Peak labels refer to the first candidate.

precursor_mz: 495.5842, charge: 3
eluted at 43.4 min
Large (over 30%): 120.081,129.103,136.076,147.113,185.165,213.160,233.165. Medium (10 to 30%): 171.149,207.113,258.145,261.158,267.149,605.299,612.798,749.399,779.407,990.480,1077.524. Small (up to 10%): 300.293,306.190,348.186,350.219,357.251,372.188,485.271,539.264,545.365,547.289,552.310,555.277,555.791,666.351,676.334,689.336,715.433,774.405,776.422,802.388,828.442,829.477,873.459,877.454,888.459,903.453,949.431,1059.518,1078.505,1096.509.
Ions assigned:
| m/z | ion |
|---|---|
| 147.113 | y_1 +K |
| 547.289 | y_4 +RDE |
| 774.405 | y_6 +NI |
| 903.453 | y_7 +E |
| 990.480 | y_8 +S |
| 1077.524 | y_9 +S |
| 539.264 | y_9++ |
| 612.798 | y_10++ +F |
| 261.158 | b_2 +IF |
| 605.299 | b_10++ |
| 129.103 | y_1-H2O |
| 258.145 | y_2-H2O |
| 1059.518 | y_9-H2O |
| 233.165 | a_2 |
| 120.081 | imm. F |
Putative peptide: IFFSSENIRDEK
Estimated confidence: 99%
Modifications: none
Formula: C66H101N17O22
Monoisotopic mass: 1483.7307 Da
Matched intensity: 50%
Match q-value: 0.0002
From protein: ATP-dependent RNA helicase (PF3D7_0521700, Q8I3P6)
Location: 294-305
Organism: Plasmodium falciparum
Residues whose order the peaks leave open: I1-F2, N7-I8, R9-D10

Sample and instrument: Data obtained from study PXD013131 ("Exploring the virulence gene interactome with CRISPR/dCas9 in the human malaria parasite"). Source organism: Plasmodium falciparum 3D7. Sample conditions: strain: 3D7. The proteins had been digested by trypsin. Fragment spectra were generated by HCD and measured on Q Exactive HF-X.